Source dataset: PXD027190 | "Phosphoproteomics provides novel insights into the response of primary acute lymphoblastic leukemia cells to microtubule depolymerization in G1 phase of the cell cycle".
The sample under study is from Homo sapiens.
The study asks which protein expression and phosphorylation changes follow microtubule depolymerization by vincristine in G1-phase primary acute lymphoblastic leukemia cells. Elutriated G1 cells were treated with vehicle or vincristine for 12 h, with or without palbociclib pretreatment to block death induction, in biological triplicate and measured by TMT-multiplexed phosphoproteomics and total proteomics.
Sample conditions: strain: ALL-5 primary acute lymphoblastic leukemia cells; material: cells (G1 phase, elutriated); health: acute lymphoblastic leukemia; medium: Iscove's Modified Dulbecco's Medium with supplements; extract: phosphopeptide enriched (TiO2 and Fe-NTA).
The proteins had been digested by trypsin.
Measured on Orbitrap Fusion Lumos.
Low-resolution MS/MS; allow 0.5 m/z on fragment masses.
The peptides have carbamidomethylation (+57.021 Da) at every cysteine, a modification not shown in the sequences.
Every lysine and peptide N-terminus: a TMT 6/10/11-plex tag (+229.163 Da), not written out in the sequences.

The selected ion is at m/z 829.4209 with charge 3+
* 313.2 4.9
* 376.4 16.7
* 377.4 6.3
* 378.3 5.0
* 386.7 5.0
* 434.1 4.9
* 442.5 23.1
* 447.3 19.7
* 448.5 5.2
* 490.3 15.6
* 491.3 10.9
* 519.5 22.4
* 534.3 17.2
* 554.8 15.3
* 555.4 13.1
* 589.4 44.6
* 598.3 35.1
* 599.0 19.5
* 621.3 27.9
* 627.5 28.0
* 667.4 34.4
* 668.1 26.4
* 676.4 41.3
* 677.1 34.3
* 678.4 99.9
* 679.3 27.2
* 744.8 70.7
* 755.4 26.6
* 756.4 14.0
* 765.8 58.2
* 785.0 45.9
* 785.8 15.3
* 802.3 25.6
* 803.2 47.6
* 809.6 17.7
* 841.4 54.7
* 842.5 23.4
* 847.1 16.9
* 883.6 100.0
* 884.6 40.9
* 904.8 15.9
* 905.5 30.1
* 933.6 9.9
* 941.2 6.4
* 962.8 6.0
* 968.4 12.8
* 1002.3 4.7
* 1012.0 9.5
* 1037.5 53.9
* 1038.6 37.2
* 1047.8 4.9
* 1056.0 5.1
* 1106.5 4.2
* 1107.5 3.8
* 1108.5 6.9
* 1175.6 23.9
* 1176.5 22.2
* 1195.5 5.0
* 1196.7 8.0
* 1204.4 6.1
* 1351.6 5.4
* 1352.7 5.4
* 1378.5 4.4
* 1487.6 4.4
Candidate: FIHQQPQSSS[Phospho]PVYGSSAK
Confidence in the match: 0.85
Alternatives: FIHQQPQSS[Phospho]SPVYGSSAK - 0.10
These differ only in where the modification sits.
Modified residues: phosphorylation on S10; Matched intensity: 62%; Backbone bonds with an ion: 13 of 17; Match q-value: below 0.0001; From protein: Paxillin (PXN, P49023); Location: 76-93; Taxon: Homo sapiens
Fragment matches (best match):
* 376.4 = y1
* 442.5 = b5^2+
* 447.3 = y2
* 490.3 = b2
* 519.5 = y8^2+
* 534.3 = y3
* 554.8 = b7^2+
* 598.3 = b8^2+
* 621.3 = y4
* 627.5 = b3
* 676.4 = b10-98^2+
* 678.4 = y5
* 679.3 = y5 iso1
* 744.8 = y12-18^2+
* 755.4 = b4
* 756.4 = b4 iso1
* 802.3 = y13^2+
* 841.4 = y6
* 842.5 = y6 iso1
* 883.6 = b5
* 884.6 = b5 iso1
* 904.8 = b13^2+
* 933.6 = b14^2+
* 968.4 = b15-17^2+ or b15-18^2+
* 1037.5 = y8
* 1038.6 = y8 iso1
* 1106.5 = y9-98
* 1108.5 = b7
* 1195.5 = b8
* 1351.6 = b10-98
* 1352.7 = b10-98 iso1
* 1378.5 = y11